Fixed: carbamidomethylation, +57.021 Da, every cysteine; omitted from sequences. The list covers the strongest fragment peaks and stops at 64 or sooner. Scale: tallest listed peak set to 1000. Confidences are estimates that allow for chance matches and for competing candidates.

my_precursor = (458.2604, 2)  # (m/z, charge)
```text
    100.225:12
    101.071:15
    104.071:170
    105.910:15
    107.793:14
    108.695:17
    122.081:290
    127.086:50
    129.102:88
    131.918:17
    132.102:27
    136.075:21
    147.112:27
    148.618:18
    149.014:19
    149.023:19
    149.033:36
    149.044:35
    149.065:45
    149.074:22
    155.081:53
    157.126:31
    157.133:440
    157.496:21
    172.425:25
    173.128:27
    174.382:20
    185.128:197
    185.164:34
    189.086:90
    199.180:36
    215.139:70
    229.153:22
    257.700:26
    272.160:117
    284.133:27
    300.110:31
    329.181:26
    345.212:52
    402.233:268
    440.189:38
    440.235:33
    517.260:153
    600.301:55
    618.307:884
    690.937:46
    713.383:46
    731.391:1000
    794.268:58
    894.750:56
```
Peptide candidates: {"ALITDGPTK": 0.99}
Mods: none
Calculated monoisotopic mass: 914.5073 Da
Cleavages seen: 6 of 8
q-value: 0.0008
Protein match: AMP deaminase 3 (AMPD3, Q01432)
Location: 263-271
Neutral mass: 914.506 Da
Peak assignments: internal GP-CO (127.086) | y1-H2O (129.102) | y1 (147.112) | internal GP (155.081) | a2 (157.133) | b2 (185.128) | internal IT (215.139) | y3 (345.212) | y4 (402.233) | y5 (517.260) | y6-H2O (600.301) | y6 (618.307) | y7-H2O (713.383) | y7 (731.391)

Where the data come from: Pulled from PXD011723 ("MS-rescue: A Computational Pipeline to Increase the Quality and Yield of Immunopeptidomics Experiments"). The sample is from Homo sapiens. Conditions of this sample: strain: Jurkat; material: cells; health: T-cell acute lymphoblastic leukemia; treatment: lysis with sodium deoxycholate; dose: 0.25% (w/v); extract: HLA class I immunoprecipitation (W6/32); fraction: pooled odd fractions. Which protease was used? None; the peptides were measured undigested. Mass spectrometer used: Orbitrap Fusion Lumos.